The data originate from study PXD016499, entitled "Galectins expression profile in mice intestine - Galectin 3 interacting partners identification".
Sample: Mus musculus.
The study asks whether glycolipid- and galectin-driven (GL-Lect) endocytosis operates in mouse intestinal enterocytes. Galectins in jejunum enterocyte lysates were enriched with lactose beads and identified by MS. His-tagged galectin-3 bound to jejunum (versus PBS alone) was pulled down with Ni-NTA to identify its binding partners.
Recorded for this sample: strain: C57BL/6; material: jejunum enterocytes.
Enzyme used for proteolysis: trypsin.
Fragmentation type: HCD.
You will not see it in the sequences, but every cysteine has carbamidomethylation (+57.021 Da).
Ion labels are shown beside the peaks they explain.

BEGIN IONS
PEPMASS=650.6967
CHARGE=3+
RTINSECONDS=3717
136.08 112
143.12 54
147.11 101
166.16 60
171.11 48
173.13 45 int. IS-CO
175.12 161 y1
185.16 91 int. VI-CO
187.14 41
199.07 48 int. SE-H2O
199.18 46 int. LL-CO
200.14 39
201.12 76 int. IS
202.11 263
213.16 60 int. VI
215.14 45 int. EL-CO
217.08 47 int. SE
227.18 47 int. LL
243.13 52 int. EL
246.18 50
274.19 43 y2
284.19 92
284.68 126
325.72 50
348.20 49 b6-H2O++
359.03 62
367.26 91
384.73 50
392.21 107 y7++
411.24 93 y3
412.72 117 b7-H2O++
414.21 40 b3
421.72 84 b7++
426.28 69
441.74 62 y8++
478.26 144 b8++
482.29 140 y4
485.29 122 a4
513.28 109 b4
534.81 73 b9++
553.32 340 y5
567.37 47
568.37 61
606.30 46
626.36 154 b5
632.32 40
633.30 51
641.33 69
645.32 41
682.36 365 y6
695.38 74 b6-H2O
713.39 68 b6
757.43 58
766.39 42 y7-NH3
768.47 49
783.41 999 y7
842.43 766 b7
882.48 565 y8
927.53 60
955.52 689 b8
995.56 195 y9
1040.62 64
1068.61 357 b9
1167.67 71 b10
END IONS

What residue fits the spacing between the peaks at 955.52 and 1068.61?
The residue mass of leucine or isoleucine (L/I) is 113.08, which matches the gap of 113.09.

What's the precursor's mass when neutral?
With 1.00728 as the proton mass, (m/z − 1.00728) × 3 = 1949.068 Da.

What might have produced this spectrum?
#1 RQEVISELLVTEAAHVR: 0.99

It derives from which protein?
Rho guanine nucleotide exchange factor 1 (Arhgef1, Q61210), residues 416 to 432.

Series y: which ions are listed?
y1, y2, y3, y4, y5, y6, y7, y8 and y9.

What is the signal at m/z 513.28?
m/z 513.28 corresponds to b4, i.e. the first 4 residues (RQEV), charge 1+.

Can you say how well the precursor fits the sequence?
From the calculated m/z, 650.6971, an error of -0.6 ppm follows.